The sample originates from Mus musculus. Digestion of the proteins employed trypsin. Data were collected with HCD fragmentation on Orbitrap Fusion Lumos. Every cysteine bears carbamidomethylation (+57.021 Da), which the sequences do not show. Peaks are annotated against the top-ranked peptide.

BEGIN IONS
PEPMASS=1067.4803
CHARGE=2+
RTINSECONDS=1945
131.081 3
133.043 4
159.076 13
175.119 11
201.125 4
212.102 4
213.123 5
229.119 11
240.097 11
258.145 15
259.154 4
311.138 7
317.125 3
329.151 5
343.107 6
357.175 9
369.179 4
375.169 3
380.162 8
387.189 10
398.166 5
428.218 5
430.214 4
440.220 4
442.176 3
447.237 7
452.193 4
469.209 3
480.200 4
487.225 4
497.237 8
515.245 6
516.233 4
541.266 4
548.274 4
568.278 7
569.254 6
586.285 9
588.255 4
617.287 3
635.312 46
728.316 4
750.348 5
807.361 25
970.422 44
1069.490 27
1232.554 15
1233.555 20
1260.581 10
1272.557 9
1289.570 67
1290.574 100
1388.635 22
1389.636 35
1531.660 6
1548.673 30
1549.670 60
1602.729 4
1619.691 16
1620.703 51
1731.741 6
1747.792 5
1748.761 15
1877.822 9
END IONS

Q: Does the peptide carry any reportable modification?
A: No.

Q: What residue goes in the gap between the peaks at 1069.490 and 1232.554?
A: The gap comes to 163.064. The residue that fits is tyrosine (Y), residue mass 163.063.

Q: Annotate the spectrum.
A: {"y(1)": 175.119, "y(4)": 447.237, "y(5)": 548.274, "y(6)": 635.312, "y(7)": 750.348, "y(8)": 807.361, "y(9)": 970.422, "y(10)": 1069.490, "y(11)": 1232.554, "y(12)": 1289.570, "y(13)": 1388.635, "y(14)": 1548.673, "y(15)": 1619.691, "y(16)": 1747.792, "b(2)": 159.076, "b(3)": 258.145, "b(4)": 387.189, "b(5)": 515.245, "b(6)": 586.285, "y(12)-NH3": 1272.557, "y(14)-NH3": 1531.660, "b(4)-H2O": 369.179, "b(5)-H2O": 497.237, "b(6)-H2O": 568.278, "b(6)-NH3": 569.254, "b(7)-H2O": 728.316, "a(2)": 131.081, "int VE-CO": 201.125, "int VE": 229.119, "int CVG": 317.125, "int VEQ": 357.175, "immonium C(cam)": 133.043, "y(11) iso1": 1233.555, "y(12) iso1": 1290.574, "y(13) iso1": 1389.636}

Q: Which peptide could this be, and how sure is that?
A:
1) SAVEQACVGYVYGDSTSGQR (99%)

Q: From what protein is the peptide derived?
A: Sterol carrier protein 2 (Scp2, P32020), residues 55 to 74.

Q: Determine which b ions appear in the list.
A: b2, b3, b4, b5 and b6.